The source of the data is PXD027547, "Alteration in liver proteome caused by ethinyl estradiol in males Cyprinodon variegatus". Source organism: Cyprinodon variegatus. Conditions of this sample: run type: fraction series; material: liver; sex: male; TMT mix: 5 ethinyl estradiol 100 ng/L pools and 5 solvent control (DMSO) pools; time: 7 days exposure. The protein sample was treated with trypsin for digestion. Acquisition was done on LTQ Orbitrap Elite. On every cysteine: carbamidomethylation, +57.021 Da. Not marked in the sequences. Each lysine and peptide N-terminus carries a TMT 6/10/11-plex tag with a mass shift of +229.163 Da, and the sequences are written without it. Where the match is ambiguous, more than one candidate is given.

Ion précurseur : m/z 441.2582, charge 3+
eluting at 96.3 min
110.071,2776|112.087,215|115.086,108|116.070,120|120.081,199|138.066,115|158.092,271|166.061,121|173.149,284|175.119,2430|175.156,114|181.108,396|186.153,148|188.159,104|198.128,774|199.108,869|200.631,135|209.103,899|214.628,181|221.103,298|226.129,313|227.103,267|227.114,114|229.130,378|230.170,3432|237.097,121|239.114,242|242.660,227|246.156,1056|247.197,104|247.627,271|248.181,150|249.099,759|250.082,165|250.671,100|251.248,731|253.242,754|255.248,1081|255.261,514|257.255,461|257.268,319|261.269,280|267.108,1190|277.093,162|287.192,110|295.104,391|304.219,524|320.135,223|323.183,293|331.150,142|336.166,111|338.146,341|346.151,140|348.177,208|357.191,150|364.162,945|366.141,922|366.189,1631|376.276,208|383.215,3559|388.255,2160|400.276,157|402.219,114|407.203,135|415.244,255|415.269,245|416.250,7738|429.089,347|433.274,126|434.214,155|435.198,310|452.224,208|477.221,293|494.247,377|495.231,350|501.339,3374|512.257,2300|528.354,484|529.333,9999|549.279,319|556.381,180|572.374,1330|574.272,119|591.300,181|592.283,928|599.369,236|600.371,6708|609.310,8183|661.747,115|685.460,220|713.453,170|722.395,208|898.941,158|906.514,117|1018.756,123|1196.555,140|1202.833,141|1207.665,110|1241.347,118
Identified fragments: y1 +R 175.119; y2 +A 246.156; y3 +H 383.215; y4 +E 512.257; y5 +P 609.310; y6 +I 722.395; y8 +LA 906.514; b1 +W 416.250; b2 +L 529.333; b3 +A 600.371; b4 +I 713.453; y1-NH3 158.092; y2-NH3 229.130; y3-NH3 366.189; y4-H2O 494.247; y4-NH3 495.231; y4-H2O^2 247.627; y5-H2O 591.300; y5-NH3 592.283; a1 388.255; a2 501.339; a3 572.374; a4 685.460; int. HA-CO 181.108; int. PE-CO 199.108; int. HA 209.103; int. PE 227.103; int. EH-CO 239.114; int. EH-H2O 249.099; int. EH 267.108; int. EHA-H2O 320.135; int. EHA 338.146; int. PEH-H2O 346.151; int. PEH 364.162; int. PEHA 435.198; immonium H 110.071; immonium R-NH3 112.087; cleaved tag 230.170
Hits:
1. WLAIPEHAR | firm
PTMs: only the fixed ones | Molecular formula: C59[13C]4H97N16[15N]O14 | Backbone bonds with an ion: 8 of 8 | Source protein: Enoyl-CoA delta isomerase 1, mitochondrial (A0A3Q2DX51) | Residues: 237-245 | Residues whose order the peaks leave open: none